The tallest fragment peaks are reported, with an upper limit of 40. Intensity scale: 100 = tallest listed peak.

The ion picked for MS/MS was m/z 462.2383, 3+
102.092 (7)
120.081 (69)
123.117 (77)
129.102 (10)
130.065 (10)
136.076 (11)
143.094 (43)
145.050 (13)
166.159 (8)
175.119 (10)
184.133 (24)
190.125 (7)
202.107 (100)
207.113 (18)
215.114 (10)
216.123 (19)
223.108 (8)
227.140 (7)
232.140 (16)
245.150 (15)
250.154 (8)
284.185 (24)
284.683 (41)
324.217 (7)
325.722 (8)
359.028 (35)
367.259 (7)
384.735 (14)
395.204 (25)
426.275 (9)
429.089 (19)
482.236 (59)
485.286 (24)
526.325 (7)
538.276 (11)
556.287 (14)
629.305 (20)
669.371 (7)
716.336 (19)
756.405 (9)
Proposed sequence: KGPWSLSFSYGR [99%]
Chemical formula: C65H93N17O17; Monoisotopic mass: 1383.6935 Da; Error: -0.3 ppm; Cleavages seen: 7 of 11; Species: Ectocarpus siliculosus; Measured neutral mass: 1383.693 Da; Residues the ladder does not order: K1-S5
Identified fragments: 175.12: y1 +R, 232.14: y2 +G, 395.20: y3 +Y, 482.24: y4 +S, 629.31: y5 +F, 716.34: y6 +S, 556.29: b5, 669.37: b6 +L, 756.41: b7 +S, 215.11: y2-NH3, 538.28: b5-H2O, 120.08: imm. F, 136.08: imm. Y

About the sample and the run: organism=Ectocarpus siliculosus. Cleaved with trypsin. Mass spectrometer Q Exactive HF-X, fragmentation HCD.